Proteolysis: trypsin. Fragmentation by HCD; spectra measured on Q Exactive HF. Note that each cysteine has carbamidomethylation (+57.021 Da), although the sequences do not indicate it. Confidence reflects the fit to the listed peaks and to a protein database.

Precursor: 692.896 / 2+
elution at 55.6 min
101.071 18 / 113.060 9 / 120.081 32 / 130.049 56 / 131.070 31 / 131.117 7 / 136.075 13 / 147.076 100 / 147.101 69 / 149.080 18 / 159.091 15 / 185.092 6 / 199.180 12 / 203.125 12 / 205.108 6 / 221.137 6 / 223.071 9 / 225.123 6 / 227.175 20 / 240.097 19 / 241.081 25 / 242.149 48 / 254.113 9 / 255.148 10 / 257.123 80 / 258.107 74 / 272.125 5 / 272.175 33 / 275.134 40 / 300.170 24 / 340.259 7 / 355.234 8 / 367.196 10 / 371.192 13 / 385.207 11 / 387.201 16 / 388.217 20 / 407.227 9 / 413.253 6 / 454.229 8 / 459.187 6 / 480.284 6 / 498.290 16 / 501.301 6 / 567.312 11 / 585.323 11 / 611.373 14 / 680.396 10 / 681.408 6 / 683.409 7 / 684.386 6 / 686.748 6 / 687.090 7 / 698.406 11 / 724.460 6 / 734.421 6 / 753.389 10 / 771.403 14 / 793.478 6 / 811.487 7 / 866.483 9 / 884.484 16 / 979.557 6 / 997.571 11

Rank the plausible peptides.
- WLSPSSILLLQQ 0.99

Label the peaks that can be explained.
mz,ion
101.07,Imm-Q
130.05,y1-NH3
147.08,y1
159.09,Imm-W
185.09,int. SP
199.18,int. IL-CO
227.18,int. IL
242.15,int. LQ
254.11,int. SPS-H2O
257.12,y2-H2O
258.11,y2-NH3
272.13,int. SPS
272.18,a2
275.13,y2
300.17,b2
340.26,int. ILL
355.23,int. LLQ
371.19,y3-NH3
385.21,int. LSPS
387.20,b3
388.22,y3
498.29,int. PSSIL
501.30,y4
611.37,int. PSSILL
684.39,parent-NH3(2+)
753.39,b7-H2O
771.40,b7
884.48,b8
979.56,b9-H2O
997.57,b9